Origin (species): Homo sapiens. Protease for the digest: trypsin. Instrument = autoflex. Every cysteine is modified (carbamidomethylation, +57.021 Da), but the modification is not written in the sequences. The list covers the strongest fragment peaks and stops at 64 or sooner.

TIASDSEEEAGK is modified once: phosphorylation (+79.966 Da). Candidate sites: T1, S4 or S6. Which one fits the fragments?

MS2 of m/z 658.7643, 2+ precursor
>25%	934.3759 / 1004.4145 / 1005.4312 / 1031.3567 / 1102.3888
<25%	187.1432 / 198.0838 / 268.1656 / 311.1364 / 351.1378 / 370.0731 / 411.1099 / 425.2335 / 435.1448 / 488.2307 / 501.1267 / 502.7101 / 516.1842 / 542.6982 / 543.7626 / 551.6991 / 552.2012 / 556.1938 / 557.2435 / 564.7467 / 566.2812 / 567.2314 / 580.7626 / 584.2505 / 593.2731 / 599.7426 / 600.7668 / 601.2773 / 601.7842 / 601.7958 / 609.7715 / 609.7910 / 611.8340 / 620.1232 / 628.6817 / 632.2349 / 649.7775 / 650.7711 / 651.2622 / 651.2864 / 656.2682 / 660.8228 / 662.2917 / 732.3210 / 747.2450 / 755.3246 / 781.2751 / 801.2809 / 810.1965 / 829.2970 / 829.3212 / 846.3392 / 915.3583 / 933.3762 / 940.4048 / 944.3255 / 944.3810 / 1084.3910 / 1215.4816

The site is S6, and the peptide is written TIASDS[Phospho]EEEAGK. On the basis of b(5)+ at 488.2307, y(7)+ at 829.2970 and y(8)+ at 944.3255, the site that fits is S6, not S4. S6 accounts for y(8)+ at 944.3255, y(9)+ at 1031.3567 and y(10)+ at 1102.3888, which T1 cannot do.

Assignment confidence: 99%
Annotation:
* 1102.3888 = y(10)+
* 1004.4145 = y(10)-H3PO4+
* 1031.3567 = y(9)+
* 552.2012 = y(10)++ isotope
* 944.3255 = y(8)+
* 551.6991 = y(10)++
* 933.3762 = y(9)-H3PO4+
* 846.3392 = y(8)-H3PO4+
* 268.1656 = b(3)-H2O+
* 829.2970 = y(7)+
* 662.2917 = y(6)+
* 542.6982 = y(10)-H2O++
* 502.7101 = y(10)-H3PO4++
* 1215.4816 = y(11)+
* 488.2307 = b(5)+
* 187.1432 = a(2)+
* 609.7715 = parent-H3PO4++
* 944.3810 = b(9)-H3PO4+
* 1084.3910 = y(10)-H2O+
* 516.1842 = y(9)++